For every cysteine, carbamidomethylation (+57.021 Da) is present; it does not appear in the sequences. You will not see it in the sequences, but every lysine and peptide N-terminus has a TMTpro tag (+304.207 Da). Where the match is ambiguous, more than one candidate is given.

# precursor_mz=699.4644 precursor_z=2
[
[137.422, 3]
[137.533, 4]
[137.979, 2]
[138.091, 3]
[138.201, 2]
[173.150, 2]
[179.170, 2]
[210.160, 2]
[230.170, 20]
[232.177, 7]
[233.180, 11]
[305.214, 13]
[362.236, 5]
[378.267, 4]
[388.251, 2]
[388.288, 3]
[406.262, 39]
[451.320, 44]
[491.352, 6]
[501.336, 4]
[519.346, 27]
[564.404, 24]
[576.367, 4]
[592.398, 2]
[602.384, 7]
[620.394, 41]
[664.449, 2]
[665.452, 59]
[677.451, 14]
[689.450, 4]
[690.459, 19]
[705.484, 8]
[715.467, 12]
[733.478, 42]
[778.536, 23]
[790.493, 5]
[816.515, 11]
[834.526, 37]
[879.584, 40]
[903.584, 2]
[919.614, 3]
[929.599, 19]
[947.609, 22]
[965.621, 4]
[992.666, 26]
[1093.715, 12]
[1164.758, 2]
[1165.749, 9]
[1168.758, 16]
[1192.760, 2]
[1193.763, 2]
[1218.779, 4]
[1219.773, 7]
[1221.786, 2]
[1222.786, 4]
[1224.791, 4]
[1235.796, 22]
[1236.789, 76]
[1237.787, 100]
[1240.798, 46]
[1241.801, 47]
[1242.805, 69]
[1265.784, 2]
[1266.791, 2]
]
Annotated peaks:
  451.320 y1 +K
  564.404 y2 +L
  665.452 y3 +T
  778.536 y4 +I
  879.584 y5 +T
  992.666 y6 +I
  406.262 b1 +T
  519.346 b2 +I
  620.394 b3 +T
  733.478 b4 +I
  834.526 b5 +T
  947.609 b6 +L
  501.336 b2-H2O
  602.384 b3-H2O
  715.467 b4-H2O
  816.515 b5-H2O
  929.599 b6-H2O
  378.267 a1
  491.352 a2
  592.398 a3
  705.484 a4
  919.614 a6
  690.459 prec-H2O++
  305.214 cleaved tag
Best hit: TITITLK
Posterior probability: 99%
Precursor mass error: -0.6 ppm; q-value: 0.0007; Protein: Synaptojanin-1 (Synj1, Q8CHC4); Protein positions: 963-969; Species: Mus musculus; Precursor neutral mass: 1396.914 Da

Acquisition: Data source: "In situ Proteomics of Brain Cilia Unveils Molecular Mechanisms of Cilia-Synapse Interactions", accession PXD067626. Sample source (organism): Mus musculus. Sample conditions: extract: streptavidin-enriched biotinylated proteins; fraction: fraction 10. Cleavage enzyme: trypsin. Note that fragmentation was by HCD.